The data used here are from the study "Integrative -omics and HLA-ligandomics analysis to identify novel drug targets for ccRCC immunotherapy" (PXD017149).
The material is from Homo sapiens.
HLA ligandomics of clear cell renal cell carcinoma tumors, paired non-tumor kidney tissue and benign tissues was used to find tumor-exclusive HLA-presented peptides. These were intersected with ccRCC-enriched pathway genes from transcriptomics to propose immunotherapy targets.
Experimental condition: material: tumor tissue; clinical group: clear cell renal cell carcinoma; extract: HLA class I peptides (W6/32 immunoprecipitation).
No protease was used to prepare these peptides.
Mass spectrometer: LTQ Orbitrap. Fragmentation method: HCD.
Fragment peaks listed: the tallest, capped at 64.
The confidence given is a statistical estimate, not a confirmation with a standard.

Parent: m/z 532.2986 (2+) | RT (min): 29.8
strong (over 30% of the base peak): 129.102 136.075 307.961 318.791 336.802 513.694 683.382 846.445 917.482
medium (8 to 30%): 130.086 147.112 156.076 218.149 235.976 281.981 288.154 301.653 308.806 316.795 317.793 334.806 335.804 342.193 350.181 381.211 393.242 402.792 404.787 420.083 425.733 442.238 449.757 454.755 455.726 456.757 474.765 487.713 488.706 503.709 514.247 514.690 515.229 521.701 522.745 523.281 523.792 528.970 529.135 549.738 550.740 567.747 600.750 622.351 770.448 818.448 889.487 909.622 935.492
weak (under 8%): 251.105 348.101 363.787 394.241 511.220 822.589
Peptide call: GRLDLQYAK
Confidence in the match: high, 99%
Could also be: none
Mods: none | Monoisotopic mass: 1062.5822 Da | Mass error: +0.4 ppm | Matched intensity: 28% | Bonds covered: 5 of 8 | Protein match: Plectin (PLEC, Q15149) | Location: 732-740 | Stretches of unproven order: G1-R2, L3-D4, L5-Q6
What each peak is:
129.10: y1-H2O
130.09: y1-NH3
136.08: imm Y
147.11: y1
218.15: y2
342.19: b6++
381.21: y3
425.73: y7++
442.24: b4
622.35: y5
683.38: b6
818.45: a7
846.45: b7
889.49: a8
917.48: b8